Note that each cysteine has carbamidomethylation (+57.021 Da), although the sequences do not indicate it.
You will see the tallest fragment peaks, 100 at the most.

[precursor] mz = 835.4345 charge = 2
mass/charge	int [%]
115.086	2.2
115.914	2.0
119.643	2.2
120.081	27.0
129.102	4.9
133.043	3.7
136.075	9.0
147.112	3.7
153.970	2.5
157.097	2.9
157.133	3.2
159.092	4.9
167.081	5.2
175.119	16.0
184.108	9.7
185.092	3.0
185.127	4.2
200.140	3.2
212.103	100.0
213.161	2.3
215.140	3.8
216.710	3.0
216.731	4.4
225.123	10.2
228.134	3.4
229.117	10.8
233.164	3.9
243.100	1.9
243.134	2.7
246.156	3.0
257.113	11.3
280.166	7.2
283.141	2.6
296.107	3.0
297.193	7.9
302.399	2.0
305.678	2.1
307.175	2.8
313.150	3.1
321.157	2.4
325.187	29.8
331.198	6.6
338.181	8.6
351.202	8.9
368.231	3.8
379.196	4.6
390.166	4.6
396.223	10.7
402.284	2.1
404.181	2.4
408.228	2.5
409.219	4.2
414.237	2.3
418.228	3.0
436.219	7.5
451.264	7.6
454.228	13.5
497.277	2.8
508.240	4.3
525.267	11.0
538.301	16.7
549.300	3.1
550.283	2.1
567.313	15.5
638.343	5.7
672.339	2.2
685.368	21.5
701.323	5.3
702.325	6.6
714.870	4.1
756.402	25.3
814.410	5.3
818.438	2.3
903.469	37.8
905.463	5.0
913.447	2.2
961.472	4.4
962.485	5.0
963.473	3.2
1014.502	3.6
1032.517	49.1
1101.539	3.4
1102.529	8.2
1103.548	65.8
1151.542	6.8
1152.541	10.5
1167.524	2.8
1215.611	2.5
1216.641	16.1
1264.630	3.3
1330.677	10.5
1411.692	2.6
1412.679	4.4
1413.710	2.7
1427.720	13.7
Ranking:
1. IT(fo)PNLAEFAFSLYR [50%]
2. (fo)-ITPNLAEFAFSLYR [40%]
Measured neutral mass: 1668.854 Da
Fragment annotation for the first candidate: 120.081 immonium F, 136.075 immonium Y, 157.133 internal-LA-CO, 175.119 y1, 184.108 internal-PN-CO, 185.127 internal-LA, 200.140 internal-NL-CO, 212.103 internal-PN, 215.140 a2, 225.123 b2-H2O, 228.134 internal-NL, 243.134 b2, 321.157 y2-NH3, 325.187 internal-PNL, 338.181 y2, 396.223 internal-PNLA, 436.219 b4-H2O, 451.264 y3, 454.228 b4, 508.240 y8-NH3^2, 525.267 internal-PNLAE, 538.301 y4, 549.300 b5-H2O, 550.283 b5-NH3, 567.313 b5, 638.343 b6, 685.368 y5, 756.402 y6, 903.469 y7, 1014.502 y8-H2O, 1032.517 y8, 1103.548 y9, 1216.641 y10, 1330.677 y11, 1427.720 y12

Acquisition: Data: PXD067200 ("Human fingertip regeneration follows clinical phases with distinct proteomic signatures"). The sample originates from Homo sapiens. Human fingertip amputations were treated with a silicone finger cap with a reservoir from which wound fluid was collected at regular intervals during regeneration. Wound fluid proteomes were profiled by gel-based LC-MS/MS to characterize four clinically defined regeneration phases (coagulation, hypergranulation, proliferation, epithelialization). Each wound fluid sample was separated on a gel and cut into several regions that were measured separately. Sample details: material: wound fluid; clinical group: fingertip amputation wound; treatment: silicone finger cap. Digestion: trypsin. MS/MS acquired on Q Exactive HF.